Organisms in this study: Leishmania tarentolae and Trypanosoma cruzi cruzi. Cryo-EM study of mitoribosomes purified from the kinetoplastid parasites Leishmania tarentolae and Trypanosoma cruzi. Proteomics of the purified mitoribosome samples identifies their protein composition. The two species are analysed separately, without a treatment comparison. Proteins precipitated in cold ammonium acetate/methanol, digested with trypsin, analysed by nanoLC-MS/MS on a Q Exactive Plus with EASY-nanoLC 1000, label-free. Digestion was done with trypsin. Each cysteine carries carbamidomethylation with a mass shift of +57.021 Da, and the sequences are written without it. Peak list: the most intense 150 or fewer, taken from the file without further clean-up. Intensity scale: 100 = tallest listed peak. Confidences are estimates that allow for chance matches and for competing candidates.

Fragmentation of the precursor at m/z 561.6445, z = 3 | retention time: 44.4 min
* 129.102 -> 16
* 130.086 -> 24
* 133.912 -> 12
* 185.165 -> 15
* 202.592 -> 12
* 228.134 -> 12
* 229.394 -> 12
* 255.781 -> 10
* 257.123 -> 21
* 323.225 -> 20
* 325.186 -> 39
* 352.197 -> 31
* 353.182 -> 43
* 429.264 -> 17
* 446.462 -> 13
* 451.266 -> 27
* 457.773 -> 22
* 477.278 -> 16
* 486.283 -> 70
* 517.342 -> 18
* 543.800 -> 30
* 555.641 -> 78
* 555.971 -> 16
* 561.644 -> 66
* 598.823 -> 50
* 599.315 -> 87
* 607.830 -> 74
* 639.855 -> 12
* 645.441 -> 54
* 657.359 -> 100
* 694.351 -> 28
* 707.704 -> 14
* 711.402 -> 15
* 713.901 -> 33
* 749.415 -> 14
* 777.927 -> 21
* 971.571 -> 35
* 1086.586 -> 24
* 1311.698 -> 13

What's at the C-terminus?
Lysine [K].

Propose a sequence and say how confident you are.
QGALVQDGGPDKRTLK, 0.99

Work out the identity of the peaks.
y12^2 at 657.359; y11-NH3^2 at 599.315; precursor-H2O^3 at 555.641; y11^2 at 607.830; y9^2 at 486.283; precursor^3 at 561.644; y5 at 645.441; y11-H2O^2 at 598.823; b4-NH3 at 353.182; y9 at 971.571; y13^2 at 713.901; b4-H2O at 352.197; y10^2 at 543.800; b7-H2O at 694.351; b5-H2O at 451.266; y10 at 1086.586; y1-NH3 at 130.086; y8^2 at 457.773; y15^2 at 777.927; b3 at 257.123; y5^2 at 323.225; y4 at 517.342; y7^2 at 429.264; y1-H2O at 129.102; precursor-H2O^3 isotope at 555.971; y9-H2O^2 at 477.278; y14^2 at 749.415; int. VQ at 228.134

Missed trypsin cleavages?
The peptide has 2, after K12 and R13.

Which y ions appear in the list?
y4, y5, y7, y8, y9, y10, y11, y12, y13, y14 and y15.